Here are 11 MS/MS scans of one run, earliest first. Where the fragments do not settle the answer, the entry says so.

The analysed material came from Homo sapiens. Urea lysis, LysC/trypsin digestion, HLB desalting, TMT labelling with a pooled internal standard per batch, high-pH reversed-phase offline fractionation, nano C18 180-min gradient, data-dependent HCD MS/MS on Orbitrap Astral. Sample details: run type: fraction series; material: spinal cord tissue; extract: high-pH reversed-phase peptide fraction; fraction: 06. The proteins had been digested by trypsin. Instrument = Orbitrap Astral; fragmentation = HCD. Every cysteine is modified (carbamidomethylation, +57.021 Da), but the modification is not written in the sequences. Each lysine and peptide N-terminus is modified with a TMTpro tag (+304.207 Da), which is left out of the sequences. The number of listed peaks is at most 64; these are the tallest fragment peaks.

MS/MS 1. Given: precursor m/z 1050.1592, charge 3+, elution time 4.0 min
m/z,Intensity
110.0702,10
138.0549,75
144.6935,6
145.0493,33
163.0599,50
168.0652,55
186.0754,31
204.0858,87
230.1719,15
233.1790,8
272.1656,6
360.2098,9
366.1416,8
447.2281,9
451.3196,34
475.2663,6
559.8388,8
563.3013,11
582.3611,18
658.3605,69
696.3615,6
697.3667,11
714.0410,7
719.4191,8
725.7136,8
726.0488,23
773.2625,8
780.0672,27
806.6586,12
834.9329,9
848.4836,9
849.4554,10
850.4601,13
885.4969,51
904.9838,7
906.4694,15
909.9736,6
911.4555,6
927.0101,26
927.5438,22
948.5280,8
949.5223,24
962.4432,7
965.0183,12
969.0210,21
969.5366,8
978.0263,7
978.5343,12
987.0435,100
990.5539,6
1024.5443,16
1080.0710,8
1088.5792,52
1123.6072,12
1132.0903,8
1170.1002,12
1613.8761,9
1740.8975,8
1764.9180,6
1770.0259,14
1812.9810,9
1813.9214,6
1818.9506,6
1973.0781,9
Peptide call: N(HexNAc2Hex6)STTLVMHMK
Estimated confidence: 90%
Molecular formula: C116[13C]14H220N18[15N]4O61S2
Share of listed intensity explained: 58%
Species: Homo sapiens
Annotated peaks: 110.0702 -> H immonium | 138.0549 -> HexNAc fragment oxonium | 168.0652 -> HexNAc-2H2O oxonium | 186.0754 -> HexNAc-H2O oxonium | 204.0858 -> HexNAc oxonium | 360.2098 -> y3^2 | 366.1416 -> HexHexNAc oxonium | 451.3196 -> y1 | 475.2663 -> y5^2 | 582.3611 -> y2 | 658.3605 -> Y1^3 | 719.4191 -> y3 | 726.0488 -> Y2^3 | 780.0672 -> Y3^3 | 850.4601 -> y4 | 885.4969 -> Y0^2 | 949.5223 -> y5 | 987.0435 -> Y1^2 | 1088.5792 -> Y2^2 | 1973.0781 -> Y1

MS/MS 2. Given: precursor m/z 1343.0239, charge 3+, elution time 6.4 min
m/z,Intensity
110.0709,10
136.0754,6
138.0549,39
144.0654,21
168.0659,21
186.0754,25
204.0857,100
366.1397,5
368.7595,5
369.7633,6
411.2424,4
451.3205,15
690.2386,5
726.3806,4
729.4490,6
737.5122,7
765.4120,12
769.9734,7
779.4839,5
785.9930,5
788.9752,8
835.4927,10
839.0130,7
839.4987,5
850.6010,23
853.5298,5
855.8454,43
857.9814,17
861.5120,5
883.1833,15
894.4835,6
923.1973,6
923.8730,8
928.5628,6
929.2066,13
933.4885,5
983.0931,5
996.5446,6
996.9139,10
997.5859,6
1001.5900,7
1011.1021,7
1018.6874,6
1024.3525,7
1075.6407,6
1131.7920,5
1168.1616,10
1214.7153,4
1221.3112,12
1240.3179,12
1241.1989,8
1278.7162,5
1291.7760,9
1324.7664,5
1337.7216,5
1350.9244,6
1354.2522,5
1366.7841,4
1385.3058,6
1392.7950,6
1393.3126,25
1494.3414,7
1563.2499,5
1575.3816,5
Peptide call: KIPAINQTITEANEK carrying about 1445 Da of N-glycan of unsettled composition
Estimated confidence: 90%
Annotated peaks: 138.0549 -> HexNAc fragment oxonium | 144.0654 -> HexNAc fragment oxonium | 168.0659 -> HexNAc-2H2O oxonium | 186.0754 -> HexNAc-H2O oxonium | 204.0857 -> HexNAc oxonium | 366.1397 -> HexHexNAc oxonium | 451.3205 -> y1 | 726.3806 -> y10^2 | 729.4490 -> b8-17^2 | 737.5122 -> b1 | 785.9930 -> b9-17^2 | 850.6010 -> b2 | 861.5120 -> Y0^3 | 894.4835 -> y5 | 929.2066 -> Y1^3 | 996.9139 -> Y2^3 | 1018.6874 -> b4 | 1291.7760 -> Y0^2 | 1337.7216 -> y9 | 1393.3126 -> Y1^2

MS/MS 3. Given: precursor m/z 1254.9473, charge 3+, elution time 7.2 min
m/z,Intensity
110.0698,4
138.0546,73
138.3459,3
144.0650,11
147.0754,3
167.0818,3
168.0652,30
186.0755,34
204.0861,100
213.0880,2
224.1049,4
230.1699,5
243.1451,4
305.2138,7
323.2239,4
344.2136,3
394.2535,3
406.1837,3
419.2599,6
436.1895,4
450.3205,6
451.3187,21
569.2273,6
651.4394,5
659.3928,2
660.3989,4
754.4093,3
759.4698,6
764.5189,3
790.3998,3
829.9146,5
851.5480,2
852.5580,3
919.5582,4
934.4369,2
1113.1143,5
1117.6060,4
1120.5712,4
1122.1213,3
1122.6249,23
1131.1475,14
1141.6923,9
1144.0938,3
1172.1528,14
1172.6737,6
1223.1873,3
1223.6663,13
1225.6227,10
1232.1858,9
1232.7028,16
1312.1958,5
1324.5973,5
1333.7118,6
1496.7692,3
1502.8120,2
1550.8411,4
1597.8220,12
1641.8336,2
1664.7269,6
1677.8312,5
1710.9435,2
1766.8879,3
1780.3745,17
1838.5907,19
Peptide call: NLQVYN(HexNAc5Hex3)ATSNSLTVK via the M+1 peak
Estimated confidence: 90%
Molecular formula: C145[13C]14H263N27[15N]4O71
Share of listed intensity explained: 54%
Species: Homo sapiens
Annotated peaks: 138.0546 -> HexNAc fragment oxonium | 144.0650 -> HexNAc fragment oxonium | 168.0652 -> HexNAc-2H2O oxonium | 186.0755 -> HexNAc-H2O oxonium | 204.0861 -> HexNAc oxonium | 305.2138 -> cleaved tag | 419.2599 -> b1 | 451.3187 -> y1 | 651.4394 -> y3 | 660.3989 -> b3 | 759.4698 -> b4 | 764.5189 -> y4 | 851.5480 -> y5 | 852.5580 -> y5 M+1 | 1232.1858 -> Y1^2 | 1333.7118 -> Y2^2 | 1496.7692 -> b11 | 1710.9435 -> y13-18

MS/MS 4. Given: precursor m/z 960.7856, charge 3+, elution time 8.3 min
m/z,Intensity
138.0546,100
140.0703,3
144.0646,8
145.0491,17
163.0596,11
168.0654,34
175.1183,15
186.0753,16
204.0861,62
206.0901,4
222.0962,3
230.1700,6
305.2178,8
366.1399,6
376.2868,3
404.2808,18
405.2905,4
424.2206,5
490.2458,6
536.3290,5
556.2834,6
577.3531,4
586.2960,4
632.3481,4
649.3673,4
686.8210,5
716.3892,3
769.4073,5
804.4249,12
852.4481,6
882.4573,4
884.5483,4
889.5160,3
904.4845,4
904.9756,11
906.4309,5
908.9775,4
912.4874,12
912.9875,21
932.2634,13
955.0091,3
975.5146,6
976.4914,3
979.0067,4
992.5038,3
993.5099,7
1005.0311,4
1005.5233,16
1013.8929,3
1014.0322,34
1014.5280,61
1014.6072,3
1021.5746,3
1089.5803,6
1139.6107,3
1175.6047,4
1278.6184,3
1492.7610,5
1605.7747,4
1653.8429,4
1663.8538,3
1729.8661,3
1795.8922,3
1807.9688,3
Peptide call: VMN(HexNAc2Hex4)STAISLQWNR via the M+2 peak
Estimated confidence: 90%
Molecular formula: C113[13C]7H197N23[15N]2O53S
Share of listed intensity explained: 62%
Species: Homo sapiens
Annotated peaks: 138.0546 -> HexNAc fragment oxonium | 144.0646 -> HexNAc fragment oxonium | 168.0654 -> HexNAc-2H2O oxonium | 175.1183 -> y1 | 186.0753 -> HexNAc-H2O oxonium | 204.0861 -> HexNAc oxonium | 366.1399 -> HexHexNAc oxonium | 376.2868 -> a1 | 404.2808 -> b1 | 632.3481 -> b3-17 | 649.3673 -> b3 | 716.3892 -> y5 | 912.4874 -> Y0^2 | 912.9875 -> Y0^2 M+1 | 1014.0322 -> Y1^2 | 1014.5280 -> Y1^2 M+1 | 1021.5746 -> b7 | 1175.6047 -> y10

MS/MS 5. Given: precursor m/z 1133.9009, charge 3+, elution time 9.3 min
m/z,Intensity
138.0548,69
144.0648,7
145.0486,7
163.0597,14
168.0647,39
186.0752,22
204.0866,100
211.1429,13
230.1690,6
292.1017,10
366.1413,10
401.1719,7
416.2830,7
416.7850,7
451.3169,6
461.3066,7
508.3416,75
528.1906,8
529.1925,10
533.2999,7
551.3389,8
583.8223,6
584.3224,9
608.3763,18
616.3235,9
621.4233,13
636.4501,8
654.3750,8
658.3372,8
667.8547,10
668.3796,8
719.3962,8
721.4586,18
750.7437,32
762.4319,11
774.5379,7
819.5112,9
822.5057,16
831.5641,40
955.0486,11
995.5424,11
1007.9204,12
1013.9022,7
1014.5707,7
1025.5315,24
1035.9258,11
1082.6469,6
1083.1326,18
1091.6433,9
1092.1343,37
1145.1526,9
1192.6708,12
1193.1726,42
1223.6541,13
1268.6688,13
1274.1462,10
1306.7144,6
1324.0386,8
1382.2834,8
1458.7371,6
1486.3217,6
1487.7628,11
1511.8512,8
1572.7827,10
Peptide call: GVFITN(HexNAc2Hex5)ETGQPLIGK via the M+1 peak
Estimated confidence: 90%
Molecular formula: C133[13C]14H242N22[15N]4O63
Share of listed intensity explained: 58%
Species: Homo sapiens
Annotated peaks: 138.0548 -> HexNAc fragment oxonium | 144.0648 -> HexNAc fragment oxonium | 168.0647 -> HexNAc-2H2O oxonium | 186.0752 -> HexNAc-H2O oxonium | 204.0866 -> HexNAc oxonium | 211.1429 -> int PL | 366.1413 -> HexHexNAc oxonium | 416.2830 -> y5^2 | 416.7850 -> y5^2 M+1 | 451.3169 -> y1 | 461.3066 -> b2 | 508.3416 -> y2 | 528.1906 -> Hex2HexNAc oxonium | 529.1925 -> Hex2HexNAc oxonium M+1 | 608.3763 -> b3 | 621.4233 -> y3 | 721.4586 -> b4 | 822.5057 -> b5 | 831.5641 -> y5 | 1025.5315 -> Y5^3 | 1091.6433 -> Y0^2 | 1193.1726 -> Y1^2 | 1223.6541 -> b9

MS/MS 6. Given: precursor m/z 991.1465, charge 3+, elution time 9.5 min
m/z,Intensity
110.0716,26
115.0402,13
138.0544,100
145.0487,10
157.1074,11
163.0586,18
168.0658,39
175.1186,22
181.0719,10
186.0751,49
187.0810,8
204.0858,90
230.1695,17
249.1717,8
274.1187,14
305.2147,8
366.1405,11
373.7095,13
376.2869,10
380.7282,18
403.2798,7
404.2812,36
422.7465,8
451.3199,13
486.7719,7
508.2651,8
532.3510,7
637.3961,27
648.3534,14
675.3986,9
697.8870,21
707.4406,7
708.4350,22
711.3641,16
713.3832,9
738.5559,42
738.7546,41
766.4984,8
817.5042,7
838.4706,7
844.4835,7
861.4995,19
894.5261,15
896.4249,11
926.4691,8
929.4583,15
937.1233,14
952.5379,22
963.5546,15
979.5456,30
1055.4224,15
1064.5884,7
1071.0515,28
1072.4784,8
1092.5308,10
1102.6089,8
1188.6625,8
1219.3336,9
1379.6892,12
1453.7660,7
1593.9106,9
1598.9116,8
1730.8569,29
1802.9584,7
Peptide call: no confident match

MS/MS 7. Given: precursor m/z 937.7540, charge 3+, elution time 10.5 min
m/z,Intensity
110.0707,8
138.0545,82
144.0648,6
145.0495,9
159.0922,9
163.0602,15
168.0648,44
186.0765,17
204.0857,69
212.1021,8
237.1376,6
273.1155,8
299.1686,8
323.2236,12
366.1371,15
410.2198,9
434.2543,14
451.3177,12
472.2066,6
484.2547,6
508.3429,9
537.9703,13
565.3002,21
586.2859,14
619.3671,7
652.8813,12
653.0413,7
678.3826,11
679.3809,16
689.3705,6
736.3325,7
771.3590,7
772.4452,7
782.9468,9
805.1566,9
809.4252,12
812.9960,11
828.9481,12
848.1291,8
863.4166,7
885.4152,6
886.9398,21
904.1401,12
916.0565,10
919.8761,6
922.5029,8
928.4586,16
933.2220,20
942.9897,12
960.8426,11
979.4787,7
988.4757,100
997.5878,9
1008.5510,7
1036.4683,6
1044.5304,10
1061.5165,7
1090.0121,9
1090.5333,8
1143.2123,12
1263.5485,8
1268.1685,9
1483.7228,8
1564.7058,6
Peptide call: EMLPFWMN(HexNAc2Hex3Fuc1)STGR
Estimated confidence: 90%
Molecular formula: C113[13C]7H188N20[15N]2O50S2
Share of listed intensity explained: 48%
Species: Homo sapiens
Annotated peaks: 138.0545 -> HexNAc fragment oxonium | 144.0648 -> HexNAc fragment oxonium | 159.0922 -> W immonium | 168.0648 -> HexNAc-2H2O oxonium | 186.0765 -> HexNAc-H2O oxonium | 204.0857 -> HexNAc oxonium | 366.1371 -> HexHexNAc oxonium | 434.2543 -> b1 | 565.3002 -> b2 | 678.3826 -> b3 | 886.9398 -> Y0^2 | 922.5029 -> b5 | 988.4757 -> Y1^2 | 1061.5165 -> Y1+Fuc^2 | 1090.0121 -> Y2^2

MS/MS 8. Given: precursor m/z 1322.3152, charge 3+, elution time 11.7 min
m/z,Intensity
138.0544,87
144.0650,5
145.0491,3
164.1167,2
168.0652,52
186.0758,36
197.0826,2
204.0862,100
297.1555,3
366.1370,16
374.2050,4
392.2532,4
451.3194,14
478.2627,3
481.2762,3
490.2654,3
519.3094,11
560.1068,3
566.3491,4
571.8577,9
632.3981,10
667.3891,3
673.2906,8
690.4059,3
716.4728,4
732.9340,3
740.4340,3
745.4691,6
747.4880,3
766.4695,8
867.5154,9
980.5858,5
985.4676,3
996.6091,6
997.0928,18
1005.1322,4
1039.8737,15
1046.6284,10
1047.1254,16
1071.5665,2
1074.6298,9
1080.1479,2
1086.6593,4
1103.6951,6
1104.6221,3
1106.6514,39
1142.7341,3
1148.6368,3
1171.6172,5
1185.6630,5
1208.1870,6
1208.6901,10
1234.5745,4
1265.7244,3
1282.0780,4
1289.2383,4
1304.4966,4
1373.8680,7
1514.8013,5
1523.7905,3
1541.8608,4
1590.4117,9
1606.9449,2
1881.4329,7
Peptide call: VDIIVANLTVTDK plus an N-glycan near 1956 Da; its composition is open
Estimated confidence: 90%
Annotated peaks: 138.0544 -> HexNAc fragment oxonium | 144.0650 -> HexNAc fragment oxonium | 168.0652 -> HexNAc-2H2O oxonium | 186.0758 -> HexNAc-H2O oxonium | 204.0862 -> HexNAc oxonium | 366.1370 -> HexHexNAc oxonium | 451.3194 -> y1 | 519.3094 -> b2 | 566.3491 -> y2 | 632.3981 -> b3 | 667.3891 -> y3 | 745.4691 -> b4 | 766.4695 -> y4 | 867.5154 -> y5 | 980.5858 -> y6 | 1106.6514 -> Y1^2 | 1148.6368 -> y8-17 | 1208.1870 -> Y2^2 | 1208.6901 -> Y2^2 M+1 | 1289.2383 -> Y3^2 | 1541.8608 -> b12-17

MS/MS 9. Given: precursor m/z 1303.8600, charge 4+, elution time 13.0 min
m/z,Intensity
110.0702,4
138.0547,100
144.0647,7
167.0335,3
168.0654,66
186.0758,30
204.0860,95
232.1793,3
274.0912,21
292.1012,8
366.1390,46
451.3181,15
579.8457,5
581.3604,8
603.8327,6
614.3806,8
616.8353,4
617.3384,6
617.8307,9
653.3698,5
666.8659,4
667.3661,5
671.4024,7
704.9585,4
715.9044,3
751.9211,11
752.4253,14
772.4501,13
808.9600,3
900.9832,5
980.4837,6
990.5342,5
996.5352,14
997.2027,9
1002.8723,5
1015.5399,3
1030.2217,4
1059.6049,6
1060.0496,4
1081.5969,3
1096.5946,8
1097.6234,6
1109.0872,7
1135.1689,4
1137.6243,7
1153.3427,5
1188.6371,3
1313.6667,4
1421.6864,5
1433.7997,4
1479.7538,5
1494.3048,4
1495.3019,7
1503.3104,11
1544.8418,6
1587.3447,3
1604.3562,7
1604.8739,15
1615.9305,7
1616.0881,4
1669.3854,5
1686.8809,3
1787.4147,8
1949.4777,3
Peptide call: unknown

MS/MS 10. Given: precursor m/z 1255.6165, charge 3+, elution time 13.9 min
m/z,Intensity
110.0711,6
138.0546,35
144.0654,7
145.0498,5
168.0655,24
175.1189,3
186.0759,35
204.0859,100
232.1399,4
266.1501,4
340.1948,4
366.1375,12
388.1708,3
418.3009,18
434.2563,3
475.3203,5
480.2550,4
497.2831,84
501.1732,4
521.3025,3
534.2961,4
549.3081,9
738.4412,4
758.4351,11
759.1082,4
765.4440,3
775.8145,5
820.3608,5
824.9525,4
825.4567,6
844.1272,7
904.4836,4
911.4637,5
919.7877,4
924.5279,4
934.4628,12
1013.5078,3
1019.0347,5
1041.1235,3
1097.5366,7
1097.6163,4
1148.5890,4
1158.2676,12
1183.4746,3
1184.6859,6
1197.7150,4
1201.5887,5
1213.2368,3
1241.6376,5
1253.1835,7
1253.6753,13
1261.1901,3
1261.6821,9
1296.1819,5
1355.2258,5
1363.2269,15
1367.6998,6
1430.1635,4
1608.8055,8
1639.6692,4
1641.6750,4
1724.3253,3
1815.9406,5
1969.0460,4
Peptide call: unassigned

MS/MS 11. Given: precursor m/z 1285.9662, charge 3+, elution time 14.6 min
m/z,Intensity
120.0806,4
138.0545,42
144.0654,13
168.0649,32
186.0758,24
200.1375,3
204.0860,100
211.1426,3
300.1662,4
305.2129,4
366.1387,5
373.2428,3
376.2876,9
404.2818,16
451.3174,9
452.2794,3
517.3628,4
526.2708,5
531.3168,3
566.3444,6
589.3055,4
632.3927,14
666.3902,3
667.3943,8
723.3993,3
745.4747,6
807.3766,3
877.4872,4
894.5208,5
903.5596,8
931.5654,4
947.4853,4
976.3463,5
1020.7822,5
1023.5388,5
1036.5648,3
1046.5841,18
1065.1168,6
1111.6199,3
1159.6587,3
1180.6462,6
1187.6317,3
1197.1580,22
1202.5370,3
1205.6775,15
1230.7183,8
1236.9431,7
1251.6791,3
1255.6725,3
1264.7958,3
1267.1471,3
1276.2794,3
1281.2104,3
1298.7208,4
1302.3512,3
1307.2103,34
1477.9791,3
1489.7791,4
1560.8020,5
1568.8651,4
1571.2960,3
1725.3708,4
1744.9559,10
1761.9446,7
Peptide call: VIDLWDLAQSANLTDK, glycosylated (about 1445 Da of glycan, composition uncertain), taking the precursor as the M+1 isotope peak
Estimated confidence: 90%
Annotated peaks: 138.0545 -> HexNAc fragment oxonium | 144.0654 -> HexNAc fragment oxonium | 168.0649 -> HexNAc-2H2O oxonium | 186.0758 -> HexNAc-H2O oxonium | 204.0860 -> HexNAc oxonium | 305.2129 -> cleaved tag | 366.1387 -> HexHexNAc oxonium | 376.2876 -> a1 | 404.2818 -> b1 | 451.3174 -> y1 | 517.3628 -> b2 | 566.3444 -> y2 | 632.3927 -> b3 | 667.3943 -> y3 | 745.4747 -> b4 | 877.4872 -> y5-17 | 894.5208 -> y5 | 903.5596 -> a5 | 931.5654 -> b5 | 947.4853 -> y14^2 | 1046.5841 -> b6 | 1159.6587 -> b7 | 1180.6462 -> y8 | 1205.6775 -> Y0^2 | 1230.7183 -> b8 | 1251.6791 -> y9 | 1307.2103 -> Y1^2 | 1489.7791 -> Y3^2 | 1761.9446 -> y13-17